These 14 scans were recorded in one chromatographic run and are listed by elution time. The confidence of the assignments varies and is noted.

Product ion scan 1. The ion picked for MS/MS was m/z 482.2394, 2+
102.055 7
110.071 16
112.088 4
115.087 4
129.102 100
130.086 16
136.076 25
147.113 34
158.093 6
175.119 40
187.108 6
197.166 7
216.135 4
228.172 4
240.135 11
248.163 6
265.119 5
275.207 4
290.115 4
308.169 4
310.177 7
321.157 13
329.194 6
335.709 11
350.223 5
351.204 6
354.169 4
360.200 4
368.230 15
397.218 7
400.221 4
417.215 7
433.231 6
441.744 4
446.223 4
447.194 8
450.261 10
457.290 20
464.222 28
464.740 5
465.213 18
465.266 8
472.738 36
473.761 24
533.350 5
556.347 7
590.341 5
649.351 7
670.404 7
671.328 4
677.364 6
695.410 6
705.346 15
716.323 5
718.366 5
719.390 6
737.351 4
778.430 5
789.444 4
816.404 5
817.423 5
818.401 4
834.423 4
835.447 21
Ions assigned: no ion series assigned
Candidates: no peptide assigned

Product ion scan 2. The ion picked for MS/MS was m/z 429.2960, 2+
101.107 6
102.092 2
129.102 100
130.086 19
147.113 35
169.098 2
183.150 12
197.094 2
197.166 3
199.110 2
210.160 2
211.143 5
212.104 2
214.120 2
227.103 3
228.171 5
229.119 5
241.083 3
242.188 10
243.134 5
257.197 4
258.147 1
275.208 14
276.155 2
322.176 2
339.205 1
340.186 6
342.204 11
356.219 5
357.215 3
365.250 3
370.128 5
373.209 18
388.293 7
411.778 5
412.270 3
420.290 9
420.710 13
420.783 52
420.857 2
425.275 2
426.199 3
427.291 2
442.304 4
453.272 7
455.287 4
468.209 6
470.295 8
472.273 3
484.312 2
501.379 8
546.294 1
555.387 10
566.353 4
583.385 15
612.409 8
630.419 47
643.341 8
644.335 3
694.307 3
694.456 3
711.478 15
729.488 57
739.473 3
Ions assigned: {"a1": 101.107, "y1-H2O": 129.102, "y1-NH3": 130.086, "y1": 147.113, "b2-H2O": 210.160, "b2-NH3": 211.143, "b2": 228.171, "int. VE": 229.119, "int. LK": 242.188, "int. EI": 243.134, "y2-H2O": 257.197, "y2": 275.208, "b3-H2O": 339.205, "b3-NH3": 340.186, "int. VEI": 342.204, "int. EIL": 356.219, "b3": 357.215, "y6++": 365.250, "y3": 388.293, "prec-H2O++": 420.290, "prec-NH3++": 420.783, "a4": 442.304, "b4-NH3": 453.272, "int. VEIL": 455.287, "b4": 470.295, "int. EILK": 484.312, "y4": 501.379, "a5": 555.387, "b5-NH3": 566.353, "b5": 583.385, "y5-H2O": 612.409, "y5": 630.419, "b6-NH3": 694.456, "b6": 711.478, "y6": 729.488}
Candidates:
1. KVEILKK: highly likely
PTMs: none
Elemental formula: C40H76N10O10
Precursor error: +3.3 ppm
Species: Methanococcus maripaludis

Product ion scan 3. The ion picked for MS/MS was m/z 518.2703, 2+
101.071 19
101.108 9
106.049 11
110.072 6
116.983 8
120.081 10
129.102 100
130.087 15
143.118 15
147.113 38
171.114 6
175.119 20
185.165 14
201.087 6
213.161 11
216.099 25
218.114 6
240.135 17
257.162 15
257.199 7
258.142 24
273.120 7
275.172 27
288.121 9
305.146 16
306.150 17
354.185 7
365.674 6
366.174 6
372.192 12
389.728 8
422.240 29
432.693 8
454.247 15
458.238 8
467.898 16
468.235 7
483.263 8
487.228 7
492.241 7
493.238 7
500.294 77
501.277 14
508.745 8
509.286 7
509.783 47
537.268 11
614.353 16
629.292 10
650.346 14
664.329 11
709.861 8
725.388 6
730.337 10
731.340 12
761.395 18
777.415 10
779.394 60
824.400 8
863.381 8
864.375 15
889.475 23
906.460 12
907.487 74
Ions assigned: no ion series assigned
Candidates: not identified
Part of the spectrum fits: KKELDFQK (2+), giving y1 147.113, b2 257.199, y2 275.172, y3 422.240, y4 537.268, b5 614.353, y6 779.394, b7 889.475, y7 907.487

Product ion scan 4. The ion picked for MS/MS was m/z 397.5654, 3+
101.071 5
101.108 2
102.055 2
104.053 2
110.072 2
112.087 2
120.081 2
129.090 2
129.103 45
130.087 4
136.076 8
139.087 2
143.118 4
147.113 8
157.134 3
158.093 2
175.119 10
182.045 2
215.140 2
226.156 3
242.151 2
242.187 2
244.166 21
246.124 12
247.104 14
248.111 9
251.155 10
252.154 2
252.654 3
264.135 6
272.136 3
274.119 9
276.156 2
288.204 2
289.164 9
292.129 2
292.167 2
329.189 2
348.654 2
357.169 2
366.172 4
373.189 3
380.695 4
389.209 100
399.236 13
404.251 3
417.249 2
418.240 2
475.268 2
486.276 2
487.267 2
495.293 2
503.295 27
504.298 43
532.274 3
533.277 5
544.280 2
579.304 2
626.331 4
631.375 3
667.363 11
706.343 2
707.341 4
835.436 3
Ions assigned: no ion series assigned
Candidates: unknown

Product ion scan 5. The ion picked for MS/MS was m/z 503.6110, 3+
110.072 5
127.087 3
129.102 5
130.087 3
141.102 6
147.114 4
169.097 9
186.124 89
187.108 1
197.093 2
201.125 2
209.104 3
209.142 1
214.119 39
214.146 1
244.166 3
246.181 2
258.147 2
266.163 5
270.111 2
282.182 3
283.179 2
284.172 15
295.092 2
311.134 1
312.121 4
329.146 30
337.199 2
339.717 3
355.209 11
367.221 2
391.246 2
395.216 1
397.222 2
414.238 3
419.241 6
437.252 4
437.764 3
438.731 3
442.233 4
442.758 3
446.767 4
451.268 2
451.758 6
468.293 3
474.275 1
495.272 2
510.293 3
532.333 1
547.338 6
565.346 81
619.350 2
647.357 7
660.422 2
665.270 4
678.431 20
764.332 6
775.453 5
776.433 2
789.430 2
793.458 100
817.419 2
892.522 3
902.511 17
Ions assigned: no ion series assigned
Candidates: no confident match
Part of the spectrum fits: NVDIPIAHK (2+), giving y1 147.114, b2 214.119, y2 284.172, b3 329.146, y3 355.209, y4 468.293, y5 565.346, y6 678.431, y7 793.458, y8 892.522

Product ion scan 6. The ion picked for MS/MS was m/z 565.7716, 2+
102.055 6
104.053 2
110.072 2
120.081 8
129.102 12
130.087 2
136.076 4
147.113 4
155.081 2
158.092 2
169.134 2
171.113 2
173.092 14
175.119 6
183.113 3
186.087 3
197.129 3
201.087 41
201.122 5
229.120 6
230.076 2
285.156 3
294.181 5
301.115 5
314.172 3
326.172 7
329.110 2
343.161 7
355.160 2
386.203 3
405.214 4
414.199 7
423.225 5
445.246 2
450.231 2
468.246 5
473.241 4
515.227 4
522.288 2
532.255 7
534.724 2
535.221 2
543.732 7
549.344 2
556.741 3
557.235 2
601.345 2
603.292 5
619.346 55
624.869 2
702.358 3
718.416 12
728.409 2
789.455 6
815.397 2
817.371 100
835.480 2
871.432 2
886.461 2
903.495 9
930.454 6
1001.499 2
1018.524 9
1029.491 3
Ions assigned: no ion series assigned
Candidates: none found
Part of the spectrum fits: LDNAVPVEFK (2+), giving y1 147.113, b2 229.120, y2 294.181, b3 343.161, b4 414.199, y3 423.225, y5 619.346, y6 718.416, y7 789.455, y8 903.495, y9 1018.524

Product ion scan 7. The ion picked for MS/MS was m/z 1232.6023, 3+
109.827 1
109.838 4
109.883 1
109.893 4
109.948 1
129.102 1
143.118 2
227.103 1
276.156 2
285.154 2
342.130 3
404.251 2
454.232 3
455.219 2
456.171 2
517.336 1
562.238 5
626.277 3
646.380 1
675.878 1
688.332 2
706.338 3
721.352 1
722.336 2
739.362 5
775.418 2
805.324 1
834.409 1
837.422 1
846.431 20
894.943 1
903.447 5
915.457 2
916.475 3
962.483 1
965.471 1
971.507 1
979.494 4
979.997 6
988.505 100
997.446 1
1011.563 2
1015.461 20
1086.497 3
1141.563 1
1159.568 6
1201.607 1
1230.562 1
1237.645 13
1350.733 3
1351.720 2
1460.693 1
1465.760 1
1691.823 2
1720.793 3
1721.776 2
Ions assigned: no ion series assigned
Candidates: not identified

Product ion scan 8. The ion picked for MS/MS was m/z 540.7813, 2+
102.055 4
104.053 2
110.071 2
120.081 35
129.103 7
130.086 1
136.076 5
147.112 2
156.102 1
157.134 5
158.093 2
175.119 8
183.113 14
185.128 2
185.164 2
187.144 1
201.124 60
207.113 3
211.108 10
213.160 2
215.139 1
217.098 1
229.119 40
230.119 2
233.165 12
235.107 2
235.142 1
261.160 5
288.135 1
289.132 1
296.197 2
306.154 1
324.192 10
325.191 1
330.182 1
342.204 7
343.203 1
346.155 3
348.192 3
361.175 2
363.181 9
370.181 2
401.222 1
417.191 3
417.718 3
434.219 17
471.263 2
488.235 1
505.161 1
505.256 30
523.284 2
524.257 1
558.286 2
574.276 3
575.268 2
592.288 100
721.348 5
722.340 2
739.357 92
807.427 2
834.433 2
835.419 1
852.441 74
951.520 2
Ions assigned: no ion series assigned
Candidates: none found

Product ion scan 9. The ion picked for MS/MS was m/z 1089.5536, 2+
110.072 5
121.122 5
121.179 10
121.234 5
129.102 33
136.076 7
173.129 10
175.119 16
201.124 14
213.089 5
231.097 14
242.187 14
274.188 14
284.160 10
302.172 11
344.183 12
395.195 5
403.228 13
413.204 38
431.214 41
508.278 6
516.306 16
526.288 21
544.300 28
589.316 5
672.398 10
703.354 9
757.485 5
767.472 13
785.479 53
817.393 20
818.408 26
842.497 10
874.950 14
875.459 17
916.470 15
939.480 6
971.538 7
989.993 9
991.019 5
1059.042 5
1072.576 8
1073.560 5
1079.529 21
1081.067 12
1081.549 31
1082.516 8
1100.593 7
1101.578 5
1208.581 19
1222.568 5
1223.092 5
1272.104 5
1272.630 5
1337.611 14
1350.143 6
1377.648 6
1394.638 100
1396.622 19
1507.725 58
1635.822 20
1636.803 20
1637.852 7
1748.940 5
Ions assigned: no ion series assigned
Candidates: not identified

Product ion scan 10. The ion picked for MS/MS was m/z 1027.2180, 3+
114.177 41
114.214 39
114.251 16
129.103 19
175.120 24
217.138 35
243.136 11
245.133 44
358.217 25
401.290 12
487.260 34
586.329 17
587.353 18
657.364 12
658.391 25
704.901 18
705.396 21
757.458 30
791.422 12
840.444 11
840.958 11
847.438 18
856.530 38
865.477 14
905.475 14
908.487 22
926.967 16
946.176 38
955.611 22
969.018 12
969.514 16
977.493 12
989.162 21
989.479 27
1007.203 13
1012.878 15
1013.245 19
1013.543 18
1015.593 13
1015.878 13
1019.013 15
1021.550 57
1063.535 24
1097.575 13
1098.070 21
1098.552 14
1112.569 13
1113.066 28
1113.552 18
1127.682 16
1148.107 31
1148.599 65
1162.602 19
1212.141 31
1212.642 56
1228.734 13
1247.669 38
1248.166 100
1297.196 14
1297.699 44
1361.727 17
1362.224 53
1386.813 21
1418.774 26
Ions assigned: no ion series assigned
Candidates: no reliable match

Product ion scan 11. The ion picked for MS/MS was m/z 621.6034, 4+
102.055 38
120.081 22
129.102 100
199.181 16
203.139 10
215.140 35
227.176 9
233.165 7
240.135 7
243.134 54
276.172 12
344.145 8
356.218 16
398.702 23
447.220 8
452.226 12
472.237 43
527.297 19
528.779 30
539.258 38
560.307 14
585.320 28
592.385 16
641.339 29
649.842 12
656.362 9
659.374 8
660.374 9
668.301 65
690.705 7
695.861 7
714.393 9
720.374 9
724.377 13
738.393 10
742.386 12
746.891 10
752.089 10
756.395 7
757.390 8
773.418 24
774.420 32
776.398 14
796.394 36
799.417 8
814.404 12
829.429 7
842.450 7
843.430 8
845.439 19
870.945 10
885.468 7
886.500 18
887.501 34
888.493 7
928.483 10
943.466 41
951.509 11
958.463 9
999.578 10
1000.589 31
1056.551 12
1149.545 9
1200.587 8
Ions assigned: no ion series assigned
Candidates: not identified

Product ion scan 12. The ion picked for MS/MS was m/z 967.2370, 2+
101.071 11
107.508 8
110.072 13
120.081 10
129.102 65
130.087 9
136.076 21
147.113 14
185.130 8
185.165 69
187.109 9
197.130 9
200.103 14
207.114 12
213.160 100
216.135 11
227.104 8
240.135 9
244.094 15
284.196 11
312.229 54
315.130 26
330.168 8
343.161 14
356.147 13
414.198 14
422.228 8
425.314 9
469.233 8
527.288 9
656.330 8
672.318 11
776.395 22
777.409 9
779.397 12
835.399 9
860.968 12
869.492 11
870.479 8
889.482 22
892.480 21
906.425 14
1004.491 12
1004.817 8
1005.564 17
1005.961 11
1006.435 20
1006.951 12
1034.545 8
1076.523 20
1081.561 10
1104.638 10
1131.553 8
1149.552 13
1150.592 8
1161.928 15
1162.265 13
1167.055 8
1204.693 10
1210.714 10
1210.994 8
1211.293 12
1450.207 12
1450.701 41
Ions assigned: no ion series assigned
Candidates: not identified

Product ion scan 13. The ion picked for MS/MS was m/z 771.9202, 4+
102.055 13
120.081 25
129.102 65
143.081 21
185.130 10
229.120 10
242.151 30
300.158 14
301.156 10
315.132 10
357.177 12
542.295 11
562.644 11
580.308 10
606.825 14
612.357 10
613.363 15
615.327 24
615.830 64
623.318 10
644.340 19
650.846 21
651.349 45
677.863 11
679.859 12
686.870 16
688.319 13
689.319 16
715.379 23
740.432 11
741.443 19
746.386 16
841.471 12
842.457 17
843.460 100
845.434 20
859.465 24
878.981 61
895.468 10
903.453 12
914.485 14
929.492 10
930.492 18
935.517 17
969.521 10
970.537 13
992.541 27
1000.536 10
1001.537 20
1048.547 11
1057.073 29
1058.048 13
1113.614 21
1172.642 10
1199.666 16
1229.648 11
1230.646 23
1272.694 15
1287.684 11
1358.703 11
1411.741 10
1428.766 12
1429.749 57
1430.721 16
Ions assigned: {"E immonium": 102.055, "F immonium": 120.081, "y1-H2O": 129.102, "b2": 242.151, "int. GEI": 300.158, "int. LEN": 357.177, "b5": 542.295, "y15+++": 562.644, "b7": 746.386, "b8-H2O": 841.471, "y15++": 843.460, "b8": 859.465, "y16++": 878.981, "y17++": 935.517, "y18++": 992.541, "y19-NH3++": 1048.547, "y19++": 1057.073, "y20++": 1113.614, "y11-NH3": 1199.666}
Candidates:
1. LQNSVFGILENLAPSERGEIELTDALKK: highly likely
PTMs: none
Elemental formula: C136H226N36O45
Precursor error: +0.5 ppm
Species: Methanococcus maripaludis

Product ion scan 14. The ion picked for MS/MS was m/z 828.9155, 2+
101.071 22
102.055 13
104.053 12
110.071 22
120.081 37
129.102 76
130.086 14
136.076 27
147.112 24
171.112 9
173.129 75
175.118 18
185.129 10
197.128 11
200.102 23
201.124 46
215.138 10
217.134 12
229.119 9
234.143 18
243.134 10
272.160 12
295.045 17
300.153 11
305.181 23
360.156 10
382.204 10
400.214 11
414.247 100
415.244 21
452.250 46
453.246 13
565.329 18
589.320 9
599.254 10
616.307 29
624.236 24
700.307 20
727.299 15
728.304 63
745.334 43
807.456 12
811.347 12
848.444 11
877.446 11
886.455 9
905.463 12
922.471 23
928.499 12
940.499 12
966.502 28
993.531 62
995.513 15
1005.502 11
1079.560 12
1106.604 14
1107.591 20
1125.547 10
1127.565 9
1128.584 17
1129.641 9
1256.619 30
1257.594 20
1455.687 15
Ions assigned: no ion series assigned
Candidates: no confident match

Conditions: Species listed for the study: Nitratidesulfovibrio vulgaris str. Hildenborough and Methanococcus maripaludis S2. Recorded for this sample: treatment: monoculture; material: whole cells; medium: CCMA medium, anaerobic, 37 °C; time: stationary phase. Proteins were digested with trypsin. For these measurements the instrument was Orbitrap Exploris 480 and fragmentation was done by HCD.